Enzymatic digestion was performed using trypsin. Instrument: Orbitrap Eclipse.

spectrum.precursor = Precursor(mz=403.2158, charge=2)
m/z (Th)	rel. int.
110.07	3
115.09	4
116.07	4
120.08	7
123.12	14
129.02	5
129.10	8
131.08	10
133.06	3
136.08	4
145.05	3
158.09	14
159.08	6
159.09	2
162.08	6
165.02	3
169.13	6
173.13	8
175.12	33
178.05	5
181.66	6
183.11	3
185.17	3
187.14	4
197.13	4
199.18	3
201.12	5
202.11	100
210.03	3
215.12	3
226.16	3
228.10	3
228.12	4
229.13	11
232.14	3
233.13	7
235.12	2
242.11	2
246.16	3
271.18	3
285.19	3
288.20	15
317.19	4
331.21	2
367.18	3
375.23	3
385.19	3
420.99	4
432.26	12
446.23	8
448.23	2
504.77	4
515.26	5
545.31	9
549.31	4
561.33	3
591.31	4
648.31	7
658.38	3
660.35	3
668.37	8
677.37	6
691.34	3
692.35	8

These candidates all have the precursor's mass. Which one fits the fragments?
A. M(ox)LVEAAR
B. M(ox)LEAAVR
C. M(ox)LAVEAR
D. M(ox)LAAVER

A, which is M(ox)LVEAAR.

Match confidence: confident, 99%
Peak assignments: y1 at 175.12, y2 at 246.16, y3 at 317.19, y4 at 446.23, y5 at 545.31, y6 at 658.38, y1-NH3 at 158.09, y2-NH3 at 229.13, b2-CH4SO at 197.13, a2 at 233.13